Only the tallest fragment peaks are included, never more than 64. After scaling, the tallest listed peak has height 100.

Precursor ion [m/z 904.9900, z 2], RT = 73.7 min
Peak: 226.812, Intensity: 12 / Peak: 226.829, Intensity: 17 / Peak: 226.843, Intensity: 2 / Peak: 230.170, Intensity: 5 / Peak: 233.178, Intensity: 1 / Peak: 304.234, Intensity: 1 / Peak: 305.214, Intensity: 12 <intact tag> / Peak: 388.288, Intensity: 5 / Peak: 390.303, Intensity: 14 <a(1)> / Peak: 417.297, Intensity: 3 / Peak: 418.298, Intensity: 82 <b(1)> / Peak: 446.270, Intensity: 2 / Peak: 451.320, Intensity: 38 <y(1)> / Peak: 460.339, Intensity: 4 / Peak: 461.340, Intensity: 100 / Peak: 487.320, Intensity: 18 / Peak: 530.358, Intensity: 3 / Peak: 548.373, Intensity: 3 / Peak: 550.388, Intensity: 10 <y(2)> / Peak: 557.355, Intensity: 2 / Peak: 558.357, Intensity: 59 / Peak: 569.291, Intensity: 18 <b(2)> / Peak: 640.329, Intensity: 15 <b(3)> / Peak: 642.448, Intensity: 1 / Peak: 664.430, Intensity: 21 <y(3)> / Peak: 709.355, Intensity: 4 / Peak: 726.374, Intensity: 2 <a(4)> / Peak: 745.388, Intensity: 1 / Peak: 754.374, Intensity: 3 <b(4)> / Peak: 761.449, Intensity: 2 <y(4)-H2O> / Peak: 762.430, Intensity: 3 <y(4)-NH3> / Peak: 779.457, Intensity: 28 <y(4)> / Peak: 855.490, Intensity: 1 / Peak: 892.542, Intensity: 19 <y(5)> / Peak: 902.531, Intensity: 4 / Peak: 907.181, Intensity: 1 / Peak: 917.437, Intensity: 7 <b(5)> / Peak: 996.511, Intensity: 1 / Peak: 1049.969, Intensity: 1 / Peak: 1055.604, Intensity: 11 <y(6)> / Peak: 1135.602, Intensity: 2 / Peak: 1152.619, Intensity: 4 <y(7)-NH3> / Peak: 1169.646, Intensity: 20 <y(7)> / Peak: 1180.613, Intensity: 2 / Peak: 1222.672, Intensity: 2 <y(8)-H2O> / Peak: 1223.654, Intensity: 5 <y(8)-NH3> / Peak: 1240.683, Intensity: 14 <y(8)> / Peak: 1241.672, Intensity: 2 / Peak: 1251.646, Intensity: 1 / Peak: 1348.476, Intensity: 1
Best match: [TMTpro]-LC[Trioxidation]ANYIDNVK[TMTpro]
Confidence: 0.90
Mods: a TMTpro tag on the N-terminus, trioxidation on C2 and a TMTpro tag on K10; Theoretical neutral mass: 1807.9635 Da; Error: +1.1 ppm; Matched intensity: 56%; Cleavages seen: 9 of 9; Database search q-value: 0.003; Residues the ladder does not order: none

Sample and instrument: The protease used was trypsin. Spectrometer: Orbitrap Fusion Lumos.